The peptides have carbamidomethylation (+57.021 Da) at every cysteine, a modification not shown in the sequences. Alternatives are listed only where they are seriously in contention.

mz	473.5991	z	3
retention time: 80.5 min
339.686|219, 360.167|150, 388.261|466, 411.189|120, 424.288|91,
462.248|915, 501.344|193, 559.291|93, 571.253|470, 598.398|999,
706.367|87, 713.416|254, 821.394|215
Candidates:
1. LHPGGPFDPLGLAK (fairly confident, 90%)
Modifications: none | Monoisotopic mass: 1417.7718 Da | Mass error: +2.6 ppm | Matched intensity: 86%
Peak identities:
y_6 598.398
b_5 462.248
internal-PGGPFD 571.253
y_4 388.261
y_7 713.416
b_8 821.394
y_5 501.344
b_6 559.291
b_7 706.367

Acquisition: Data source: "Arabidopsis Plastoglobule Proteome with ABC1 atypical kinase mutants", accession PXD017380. Origin (species): Arabidopsis thaliana. The sample: strain: Col-0; time: 2.5 weeks growth; medium: soil, 16 hour photoperiod. Digestion enzyme: trypsin. Run on Q Exactive.